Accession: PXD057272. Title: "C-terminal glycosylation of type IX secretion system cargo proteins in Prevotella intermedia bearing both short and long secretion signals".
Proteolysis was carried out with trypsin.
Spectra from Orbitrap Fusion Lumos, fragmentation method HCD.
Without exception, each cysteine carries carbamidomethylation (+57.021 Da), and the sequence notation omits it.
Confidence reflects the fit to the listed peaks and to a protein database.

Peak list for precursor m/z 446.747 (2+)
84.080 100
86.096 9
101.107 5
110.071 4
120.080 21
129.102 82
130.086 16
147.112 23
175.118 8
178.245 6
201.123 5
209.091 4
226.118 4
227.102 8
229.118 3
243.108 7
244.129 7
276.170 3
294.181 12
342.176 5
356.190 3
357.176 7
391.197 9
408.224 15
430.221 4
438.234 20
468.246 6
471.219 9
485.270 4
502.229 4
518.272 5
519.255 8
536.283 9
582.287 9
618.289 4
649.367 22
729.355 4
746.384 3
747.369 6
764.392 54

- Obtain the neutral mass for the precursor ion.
  891.479 Da, obtained as 2 × (m/z − 1.00728).

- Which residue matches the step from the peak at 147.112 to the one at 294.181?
  Observed 147.069, residue mass 147.068, matched to phenylalanine (F).

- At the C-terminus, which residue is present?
  The residue is lysine (K).

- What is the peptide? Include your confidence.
  KDIQNFK
Confidence: 0.99

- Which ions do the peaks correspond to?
  84.080 [immonium K-NH3]; 129.102 [y_1-H2O]; 764.392 [y_6]; 147.112 [y_1]; 649.367 [y_5]; 120.080 [immonium F]; 438.234 [parent-NH3++]; 130.086 [y_1-NH3]; 408.224 [y_3]; 294.181 [y_2]; 86.096 [immonium L/I]; 391.197 [y_3-NH3]; 582.287 [b_5-NH3]; 536.283 [y_4]; 471.219 [int(DIQN)]; 519.255 [y_4-NH3]; 227.102 [b_2-NH3]; 244.129 [b_2]; 357.176 [int(DIQ)]; 243.108 [int(QN)]; 468.246 [b_4-NH3]; 747.369 [y_6-NH3]; 201.123 [int(DI-CO)]; 101.107 [a_1]; 518.272 [y_4-H2O]; 729.355 [b_6-NH3]; 226.118 [b_2-H2O]; 485.270 [b_4]; 356.190 [int(IQN)]; 229.118 [int(DI)]; 276.170 [y_2-H2O]; 746.384 [b_6]

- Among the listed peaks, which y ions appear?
  y1, y2, y3, y4, y5 and y6.

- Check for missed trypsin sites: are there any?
  1, located after K1.